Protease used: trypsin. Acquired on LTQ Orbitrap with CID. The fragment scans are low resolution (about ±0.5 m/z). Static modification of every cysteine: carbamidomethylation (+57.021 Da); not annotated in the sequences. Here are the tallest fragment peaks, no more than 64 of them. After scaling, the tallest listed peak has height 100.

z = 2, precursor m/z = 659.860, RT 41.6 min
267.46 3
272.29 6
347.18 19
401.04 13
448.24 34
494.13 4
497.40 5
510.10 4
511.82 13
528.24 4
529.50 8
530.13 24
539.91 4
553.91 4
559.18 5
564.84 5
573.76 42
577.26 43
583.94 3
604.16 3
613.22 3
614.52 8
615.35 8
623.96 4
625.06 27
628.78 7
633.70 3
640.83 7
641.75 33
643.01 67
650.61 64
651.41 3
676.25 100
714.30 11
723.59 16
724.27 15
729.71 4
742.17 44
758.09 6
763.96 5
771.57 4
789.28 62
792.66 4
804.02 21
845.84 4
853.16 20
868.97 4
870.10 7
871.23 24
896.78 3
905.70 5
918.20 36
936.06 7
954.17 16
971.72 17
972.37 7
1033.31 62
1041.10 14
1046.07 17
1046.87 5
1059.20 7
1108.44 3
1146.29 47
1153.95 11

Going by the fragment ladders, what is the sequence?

The uncharged mass of the precursor at m/z 659.860 (2+) is 1317.705 Da.

y series, reading in from the C-terminus, initial value water plus a proton (19.018):
y(n) 347.18: +328.16 = residues left unassigned
y(n) 448.24: +101.06 = T
y(n) 577.26: +129.02 = E
y(n) 676.25: +98.99 = V
y(n) 789.28: +113.03 = L/I
y(n) 918.20: +128.92 = E
y(n) 1033.31: +115.11 = D
y(n) 1146.29: +112.98 = L/I
From the end of the y ladder to the whole peptide (MH+): 172.42 = a gap, perhaps A + T, or D + G

b fragments, read from the N-terminus, starting with one proton (1.007):
b(n) 401.04: +400.03 = residues left unassigned
b(n) 530.13: +129.09 = E
b(n) 643.01: +112.88 = L/I
b(n) 742.17: +99.16 = V
b(n) 871.23: +129.06 = E
b(n) 972.37: +101.14 = T
b(n) 1059.20: +86.83 = S
From the end of the b ladder to the whole peptide (MH+, less water): 241.50 = a gap, perhaps K/Q + L/I

Putting the steps together: <gap 172.42>LDELVETS<gap 241.50>. This is not a full sequence. Each L may be isoleucine.

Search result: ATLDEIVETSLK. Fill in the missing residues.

- AT: calculated 172.085, observed 172.42
- LK: calculated 241.179, observed 241.50
Its calculated mass is 1317.703 Da, and the precursor gives 1317.705.

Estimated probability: 0.99
Fragment assignments: y3 = 347.18; b4 = 401.04; y4 = 448.24; b5 = 530.13; y5-H2O = 559.18; y10 2+ = 573.76; y5 = 577.26; y11-H2O 2+ = 615.35; b6-H2O = 625.06; b6 = 643.01; prec-H2O 2+ = 650.61; y6 = 676.25; a7 = 714.30; b7-H2O = 724.27; b7 = 742.17; y7 = 789.28; b8-H2O = 853.16; b8 = 871.23; y8 = 918.20; b9-H2O = 954.17; b9 = 972.37; y9 = 1033.31; b10 = 1059.20; y10 = 1146.29